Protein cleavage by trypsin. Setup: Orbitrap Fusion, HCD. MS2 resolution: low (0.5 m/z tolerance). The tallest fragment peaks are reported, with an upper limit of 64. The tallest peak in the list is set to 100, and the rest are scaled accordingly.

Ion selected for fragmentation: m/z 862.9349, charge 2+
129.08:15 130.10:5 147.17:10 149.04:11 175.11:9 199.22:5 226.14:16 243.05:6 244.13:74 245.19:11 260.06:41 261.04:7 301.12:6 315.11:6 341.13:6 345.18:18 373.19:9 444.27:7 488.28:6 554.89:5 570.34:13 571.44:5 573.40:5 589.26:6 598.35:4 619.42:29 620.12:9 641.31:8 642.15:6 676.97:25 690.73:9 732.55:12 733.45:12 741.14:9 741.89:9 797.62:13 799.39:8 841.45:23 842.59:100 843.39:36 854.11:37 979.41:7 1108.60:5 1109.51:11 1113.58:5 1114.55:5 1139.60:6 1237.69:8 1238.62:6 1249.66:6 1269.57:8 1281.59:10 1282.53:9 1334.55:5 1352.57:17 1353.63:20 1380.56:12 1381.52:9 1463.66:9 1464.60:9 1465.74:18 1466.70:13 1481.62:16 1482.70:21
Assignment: MQLN[Deamidated]EELRHEVTPK, probability 99%
Formula: C73H121N21O25S
Precursor mass error: -0.6 ppm
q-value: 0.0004
Neutral mass: 1723.855 Da
Assignments: 129.08 (y1-H2O), 147.17 (y1), 226.14 (y2-H2O), 243.05 (b2-NH3), 244.13 (y2), 260.06 (b2), 345.18 (y3 or a3), 373.19 (b3), 444.27 (y4), 488.28 (b4), 554.89 (y9^2), 573.40 (y5), 589.26 (a5), 619.42 (y10^2), 641.31 (b10^2), 676.97 (y11^2), 733.45 (y12^2), 797.62 (y13^2), 854.11 (p-H2O^2), 979.41 (y8), 1108.60 (y9), 1237.69 (y10), 1238.62 (y10 isotope), 1281.59 (b10), 1282.53 (b10 isotope), 1334.55 (y11-H2O), 1352.57 (y11), 1380.56 (b11), 1381.52 (b11 isotope), 1463.66 (b12-H2O), 1465.74 (y12), 1466.70 (y12 isotope), 1481.62 (b12)